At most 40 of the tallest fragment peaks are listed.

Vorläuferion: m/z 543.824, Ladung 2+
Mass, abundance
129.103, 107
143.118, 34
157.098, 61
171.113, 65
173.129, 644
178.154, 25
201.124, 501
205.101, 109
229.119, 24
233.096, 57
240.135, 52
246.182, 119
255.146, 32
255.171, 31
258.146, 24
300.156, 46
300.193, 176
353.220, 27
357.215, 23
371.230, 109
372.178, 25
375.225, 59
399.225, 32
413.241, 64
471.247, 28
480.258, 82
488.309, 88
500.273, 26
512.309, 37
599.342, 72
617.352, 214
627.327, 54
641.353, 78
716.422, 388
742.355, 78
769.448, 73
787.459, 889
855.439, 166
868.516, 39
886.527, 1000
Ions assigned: y8 (886.527), y7 (787.459), a2 (173.129), b2 (201.124), y6 (716.422), y5 (617.352), b3 (300.193), y2 (246.182), b4 (371.230), y4 (488.309), y7-H2O (769.448), b6 (599.342), internal VA (171.113), internal AVEL (413.241), y3 (375.225), internal EK-H2O (240.135), internal AVE (300.156), y8-H2O (868.516), internal VA-CO (143.118), internal VAVE (399.225), internal VELE (471.247), b4-H2O (353.220), internal ELEK (500.273), internal ELE (372.178), internal VE (229.119), internal EK (258.146), y3-H2O (357.215)
Likeliest peptide: SLVAVELEKV
Confidence in the match: near certain, 99%
Calculated mass: 1085.6332 Da | Share of listed intensity explained: 84% | Backbone bonds with an ion: 7 of 9 | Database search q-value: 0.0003 | Organism: Homo sapiens

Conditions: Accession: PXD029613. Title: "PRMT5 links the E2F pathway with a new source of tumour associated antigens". Organism of origin: Homo sapiens. The sample: strain: HCT116; material: colon cancer cells. Take into account that no protease digestion was applied to these peptides. Mass spectrometer used: Orbitrap Fusion Lumos.